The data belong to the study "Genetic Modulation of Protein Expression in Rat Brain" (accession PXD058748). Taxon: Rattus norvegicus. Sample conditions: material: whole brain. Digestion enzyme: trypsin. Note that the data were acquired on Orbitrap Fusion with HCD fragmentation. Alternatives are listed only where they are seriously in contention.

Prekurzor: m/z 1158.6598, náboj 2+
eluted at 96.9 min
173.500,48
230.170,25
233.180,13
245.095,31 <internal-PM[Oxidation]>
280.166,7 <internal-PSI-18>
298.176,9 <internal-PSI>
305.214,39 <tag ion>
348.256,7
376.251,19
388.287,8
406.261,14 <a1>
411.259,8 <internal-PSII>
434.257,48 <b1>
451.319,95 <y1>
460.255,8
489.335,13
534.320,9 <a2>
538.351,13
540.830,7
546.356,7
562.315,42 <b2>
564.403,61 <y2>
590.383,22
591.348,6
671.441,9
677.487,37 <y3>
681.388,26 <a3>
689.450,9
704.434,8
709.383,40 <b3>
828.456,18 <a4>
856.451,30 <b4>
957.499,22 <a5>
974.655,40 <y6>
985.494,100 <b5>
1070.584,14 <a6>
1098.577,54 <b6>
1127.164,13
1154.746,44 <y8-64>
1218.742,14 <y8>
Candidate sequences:
* [TMTpro]-EQFFEIPM[Oxidation]PSIILK[TMTpro] (confidence 99%)
Mods: a TMTpro tag on the N-terminus, oxidation on M8 and a TMTpro tag on K14; Chemical formula: C97[13C]14H176N18[15N]4O28S; Matched intensity: 77%; Bond coverage: 10 of 13; From protein: Lysophospholipase D GDPD1 (Gdpd1, Q0VGK4); Protein's organism: Rattus norvegicus; Precursor neutral mass: 2315.305 Da; Order not fixed by the main ion series: P7-M8, P9-I11